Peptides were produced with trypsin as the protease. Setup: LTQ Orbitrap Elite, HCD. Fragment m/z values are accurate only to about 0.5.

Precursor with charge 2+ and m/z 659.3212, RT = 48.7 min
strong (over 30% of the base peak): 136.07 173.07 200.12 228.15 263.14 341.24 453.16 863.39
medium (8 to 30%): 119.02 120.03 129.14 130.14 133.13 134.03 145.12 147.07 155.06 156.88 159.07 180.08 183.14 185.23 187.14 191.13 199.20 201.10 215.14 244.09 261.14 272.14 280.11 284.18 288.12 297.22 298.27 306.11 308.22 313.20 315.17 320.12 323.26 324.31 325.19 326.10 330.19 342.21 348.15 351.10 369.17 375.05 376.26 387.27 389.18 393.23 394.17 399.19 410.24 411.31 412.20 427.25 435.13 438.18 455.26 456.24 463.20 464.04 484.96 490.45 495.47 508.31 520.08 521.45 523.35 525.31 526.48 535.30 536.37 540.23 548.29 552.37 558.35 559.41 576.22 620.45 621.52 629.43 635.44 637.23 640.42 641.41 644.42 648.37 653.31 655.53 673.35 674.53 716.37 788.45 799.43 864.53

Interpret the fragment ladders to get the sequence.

For precursor m/z 659.3212 and charge 2+: neutral mass 1316.628 Da.

Start at 19.018 (water plus a proton) and follow the y series from the C-terminus:
y1 134.03: +115.01 = D
y2 191.13: +57.10 = G
y3 306.11: +114.98 = D
y4 453.16: +147.05 = possibly F, or M(+15.99)
y6 653.31: +200.15 = maybe A + E, or C + P, or L/I + S, or T + V; order not shown
y8 863.39: +210.08 = maybe L/I + P; order not shown
Delta mass, final y ion to intact peptide (MH+): 454.25 = a stretch that the mass alone does not identify

b ladder, read from the N-terminal end, beginning with a proton (1.007):
b2 228.15: +227.14 = maybe A + R, or K/Q + V, or L/I + N; order not shown
b3 341.24: +113.09 = L/I
b4 455.26: +114.02 = N
b5 552.37: +97.11 = P

Joining the ladders at b 552.37 and y 653.31: 112.96 = L/I

Combined: <227.14>LNPL<200.15><147.05>DGD. These steps give only the mass of each gap. I and L are not distinguished.

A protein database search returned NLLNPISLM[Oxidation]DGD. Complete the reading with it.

NL accounts for the 227.14 gap (calc. 227.127).
SL accounts for the 200.15 gap (calc. 200.116).
M[Oxidation] accounts for the 147.05 gap (calc. 147.035).
Peptide mass: 1316.628 Da (calculated).

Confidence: 99%
Fragment matches:
y1: 134.03
y2: 191.13
y3: 306.11
y4: 453.16
y6: 653.31
y8: 863.39
b2: 228.15
b3: 341.24
b4: 455.26
b5: 552.37
y2-18: 173.07
y3-18: 288.12
y4-18: 435.13
b3-18: 323.26
b3-17: 324.31
b4-17: 438.18
b5-17: 535.30
b6-17: 648.37
a2: 200.12
a3: 313.20
a4: 427.25
y8 iso1: 864.53